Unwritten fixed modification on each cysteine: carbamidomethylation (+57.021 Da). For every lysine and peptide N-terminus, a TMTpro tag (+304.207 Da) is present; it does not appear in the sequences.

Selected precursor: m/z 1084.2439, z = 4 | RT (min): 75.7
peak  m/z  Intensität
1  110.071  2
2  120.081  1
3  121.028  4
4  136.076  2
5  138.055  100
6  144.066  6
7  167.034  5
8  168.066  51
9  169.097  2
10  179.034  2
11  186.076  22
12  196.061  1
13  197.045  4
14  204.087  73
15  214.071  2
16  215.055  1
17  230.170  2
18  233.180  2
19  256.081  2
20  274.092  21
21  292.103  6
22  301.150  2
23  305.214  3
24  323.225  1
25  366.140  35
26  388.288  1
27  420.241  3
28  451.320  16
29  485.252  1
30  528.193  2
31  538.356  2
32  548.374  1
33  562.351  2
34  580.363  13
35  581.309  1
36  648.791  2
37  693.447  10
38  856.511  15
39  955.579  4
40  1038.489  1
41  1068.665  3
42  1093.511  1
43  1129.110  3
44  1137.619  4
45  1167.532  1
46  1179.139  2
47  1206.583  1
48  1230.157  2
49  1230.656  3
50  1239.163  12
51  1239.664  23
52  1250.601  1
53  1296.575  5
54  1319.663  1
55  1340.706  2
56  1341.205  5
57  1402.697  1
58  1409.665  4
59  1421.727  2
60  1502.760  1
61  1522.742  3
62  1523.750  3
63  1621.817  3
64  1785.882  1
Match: DNATEEEILVYLEK, glycosylated (about 2060 Da of glycan, composition uncertain) [highly likely]
Fragment matches:
| m/z | ion |
|---|---|
| 136.076 | immonium Y |
| 138.055 | ox HexNAc fragment |
| 144.066 | ox HexNAc fragment |
| 168.066 | ox HexNAc-2H2O |
| 186.076 | ox HexNAc-H2O |
| 204.087 | ox HexNAc |
| 274.092 | ox NeuAc-H2O |
| 292.103 | ox NeuAc |
| 305.214 | whole tag |
| 366.140 | ox HexHexNAc |
| 420.241 | b(1) |
| 451.320 | y(1) |
| 528.193 | ox Hex2HexNAc |
| 562.351 | y(2)-H2O |
| 580.363 | y(2) |
| 693.447 | y(3) |
| 856.511 | y(4) |
| 955.579 | y(5) |
| 1068.665 | y(6) |
| 1137.619 | Y0²⁺ |
| 1206.583 | b(8) |
| 1239.163 | Y1²⁺ |
| 1239.664 | Y1²⁺ iso1 |
| 1319.663 | b(9) |
| 1340.706 | Y2²⁺ |
| 1341.205 | Y2²⁺ iso1 |
| 1421.727 | Y3²⁺ |
| 1502.760 | Y4²⁺ |

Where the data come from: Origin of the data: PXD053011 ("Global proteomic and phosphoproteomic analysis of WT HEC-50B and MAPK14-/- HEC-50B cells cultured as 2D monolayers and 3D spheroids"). Species sampled: Homo sapiens. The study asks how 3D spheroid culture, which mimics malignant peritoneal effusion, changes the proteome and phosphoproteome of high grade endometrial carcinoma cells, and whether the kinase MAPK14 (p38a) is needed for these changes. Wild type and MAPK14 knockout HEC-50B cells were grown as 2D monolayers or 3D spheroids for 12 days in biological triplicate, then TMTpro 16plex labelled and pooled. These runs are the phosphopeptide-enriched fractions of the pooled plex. Experimental condition: strain: HEC-50B; material: cells; time: 12 days culture; extract: phosphopeptides (Fe-NTA enrichment); mixed conditions: wild type and MAPK14 knockout, 2D monolayer and 3D spheroid; fraction: 3. Proteins were proteolysed with trypsin. Precursors were fragmented using HCD; instrument: Orbitrap Exploris 480.